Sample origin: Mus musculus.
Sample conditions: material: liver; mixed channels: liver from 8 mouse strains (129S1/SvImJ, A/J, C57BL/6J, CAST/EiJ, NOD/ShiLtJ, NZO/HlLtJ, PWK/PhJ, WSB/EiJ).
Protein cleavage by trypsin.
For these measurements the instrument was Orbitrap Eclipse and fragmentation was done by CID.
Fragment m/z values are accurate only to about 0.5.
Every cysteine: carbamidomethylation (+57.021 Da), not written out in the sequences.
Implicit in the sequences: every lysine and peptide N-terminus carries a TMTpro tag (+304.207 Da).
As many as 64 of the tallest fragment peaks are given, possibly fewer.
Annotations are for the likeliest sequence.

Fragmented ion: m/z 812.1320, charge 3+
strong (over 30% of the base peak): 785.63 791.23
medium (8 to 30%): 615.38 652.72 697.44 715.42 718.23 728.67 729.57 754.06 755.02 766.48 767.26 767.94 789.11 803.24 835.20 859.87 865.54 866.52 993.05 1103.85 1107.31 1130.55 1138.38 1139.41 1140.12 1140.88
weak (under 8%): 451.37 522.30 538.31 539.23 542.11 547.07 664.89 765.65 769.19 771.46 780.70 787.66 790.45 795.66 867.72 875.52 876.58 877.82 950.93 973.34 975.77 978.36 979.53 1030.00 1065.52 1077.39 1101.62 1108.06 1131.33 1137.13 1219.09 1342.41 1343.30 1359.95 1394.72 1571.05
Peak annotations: y1 (451.37); y4 (766.48); y5 (865.54); y7^2 (547.07); b5^2 (615.38); b8^2 (785.63); b9^2 (835.20); y5 13C (866.52)
Proposed peptide: KSEEM(+15.99)LNIVNNSK (99%)
Chemical formula: C86[13C]21H183N21[15N]6O33S; Matched intensity: 29%; Bonds covered: 5 of 12; From protein: Cytochrome P450 1A2 (Cyp1a2, P00186); Position in protein: 211-223; Species: Mus musculus; Observed mass: 2433.374 Da